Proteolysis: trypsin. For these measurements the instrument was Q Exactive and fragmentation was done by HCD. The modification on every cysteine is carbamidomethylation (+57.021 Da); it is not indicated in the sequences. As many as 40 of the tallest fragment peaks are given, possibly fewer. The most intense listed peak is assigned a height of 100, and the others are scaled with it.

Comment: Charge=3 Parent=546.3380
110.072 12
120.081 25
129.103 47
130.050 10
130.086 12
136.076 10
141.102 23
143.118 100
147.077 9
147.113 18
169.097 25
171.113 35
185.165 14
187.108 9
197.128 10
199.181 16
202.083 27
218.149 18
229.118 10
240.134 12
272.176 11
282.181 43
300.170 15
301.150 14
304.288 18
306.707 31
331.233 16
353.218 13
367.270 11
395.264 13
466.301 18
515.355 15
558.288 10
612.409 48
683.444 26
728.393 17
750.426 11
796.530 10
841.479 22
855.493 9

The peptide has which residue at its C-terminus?
Lysine [K].

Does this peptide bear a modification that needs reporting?
No, none.

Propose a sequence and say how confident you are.
AVSNVKEIIAPALLAK
Match probability: 99%
Not ruled out: n/a

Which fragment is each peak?
143.118: a2+, 612.409: y6+, 129.103: y1-H2O+, 282.181: internal IAP, 171.113: b2+, 306.707: y6++, 202.083: internal SN, 683.444: y7+, 169.097: internal AP, 141.102: internal AP-CO, 841.479: b8+, 466.301: internal PALLA, 147.113: y1+, 218.149: y2+, 728.393: b7+, 331.233: y3+, 515.355: y5+, 301.150: internal VSN, 353.218: internal IAPA, 395.264: internal IIAP, 240.134: b3-H2O+, 130.086: y1-NH3+, 796.530: y8+, 187.108: internal VS

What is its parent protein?
Enolase (A0A1I8GJC7), residues 64 to 79 (shared; other genes: 2).

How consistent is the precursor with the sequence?
Calculated m/z: 546.3381; error: -0.1 ppm.

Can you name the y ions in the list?
y1, y2, y3, y5, y6, y7 and y8.